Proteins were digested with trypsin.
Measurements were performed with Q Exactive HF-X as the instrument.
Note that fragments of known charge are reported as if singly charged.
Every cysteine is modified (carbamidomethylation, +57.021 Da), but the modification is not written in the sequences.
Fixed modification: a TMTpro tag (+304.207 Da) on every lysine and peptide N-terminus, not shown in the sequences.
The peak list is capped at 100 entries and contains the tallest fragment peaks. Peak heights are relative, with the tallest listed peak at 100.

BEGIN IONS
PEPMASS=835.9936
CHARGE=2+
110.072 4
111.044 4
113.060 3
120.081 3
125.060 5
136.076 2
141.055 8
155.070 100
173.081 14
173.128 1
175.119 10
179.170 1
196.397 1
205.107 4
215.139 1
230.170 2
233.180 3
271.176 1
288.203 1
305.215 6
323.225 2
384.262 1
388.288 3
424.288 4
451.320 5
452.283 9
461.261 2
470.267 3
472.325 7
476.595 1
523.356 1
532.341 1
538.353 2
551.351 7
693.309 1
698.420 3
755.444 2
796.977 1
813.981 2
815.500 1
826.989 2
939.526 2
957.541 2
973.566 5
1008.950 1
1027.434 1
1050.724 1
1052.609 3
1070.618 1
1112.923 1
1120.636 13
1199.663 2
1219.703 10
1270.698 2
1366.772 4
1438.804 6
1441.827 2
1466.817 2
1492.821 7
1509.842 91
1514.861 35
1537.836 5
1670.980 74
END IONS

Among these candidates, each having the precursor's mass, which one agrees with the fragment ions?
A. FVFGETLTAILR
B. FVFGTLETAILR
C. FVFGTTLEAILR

C - FVFGTTLEAILR. Matched b and y ion counts: 12 for A, 13 for B and 15 for C.

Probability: 99%
Explained peaks: 1670.980 -> precursor; 1120.636 -> y10; 1219.703 -> y11; 175.119 -> y1; 452.283 -> b1; 472.325 -> y4; 551.351 -> b2; 305.215 -> whole tag; 973.566 -> y9; 424.288 -> a1; 1052.609 -> b7-H2O; 120.081 -> immonium F; 698.420 -> b3; 957.541 -> b6; 1270.698 -> b9; 1199.663 -> b8; 755.444 -> b4; 826.989 -> precursor-H2O++; 939.526 -> b6-H2O; 288.203 -> y2; 1070.618 -> b7; 815.500 -> y7; 271.176 -> y2-NH3; 523.356 -> a2; 384.262 -> y3-NH3